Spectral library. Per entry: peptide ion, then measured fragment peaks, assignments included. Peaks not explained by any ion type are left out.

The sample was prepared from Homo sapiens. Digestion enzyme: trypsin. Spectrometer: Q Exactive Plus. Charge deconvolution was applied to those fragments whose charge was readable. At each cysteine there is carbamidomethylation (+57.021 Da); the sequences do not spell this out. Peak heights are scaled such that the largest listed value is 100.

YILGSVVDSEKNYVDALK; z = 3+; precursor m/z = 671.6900
102.055 <1> Imm-E
129.102 <3> y1-H2O
130.086 <2> y1-NH3
136.076 <32> Imm-Y
147.113 <4> y1
171.113 <1> LG internal
217.082 <2> SE internal
249.160 <51> a2
258.145 <1> EK internal
260.196 <1> y2
277.155 <17> b2
331.233 <3> y3
446.262 <2> y4
641.316 <3> y11(2+)
783.905 <6> y14(2+)
784.394 <2> b14(2+)
822.434 <3> y7
859.956 <3> y16-H2O(2+)
950.516 <1> y8
1079.560 <1> y9
1281.640 <5> y11
1380.698 <8> y12
1479.770 <4> y13
1605.802 <1> y15-H2O
1623.821 <39> y15
1719.883 <4> y16-NH3
1736.904 <100> y16
1849.986 <6> y17
Assignment confidence: confident

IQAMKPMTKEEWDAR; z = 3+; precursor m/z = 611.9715
102.055 <1> Imm-E
175.118 <3> y1
200.103 <1> QA internal
225.123 <8> b2-NH3
242.149 <19> b2
246.156 <32> y2
260.143 <3> MK internal
313.187 <9> b3
442.229 <5> b8-H2O(2+)
547.259 <4> y4
676.304 <6> y5
787.872 <1> y13-H2O(2+)
805.345 <11> y6
852.399 <10> y14-NH3(2+)
933.443 <4> y7
1262.582 <52> y10
1390.674 <12> y11
1521.717 <10> y12
1588.740 <8> b13
1592.752 <100> y13
1702.797 <23> y14-H2O
1720.816 <28> y14
1833.895 <68> precursor
Assignment confidence: confident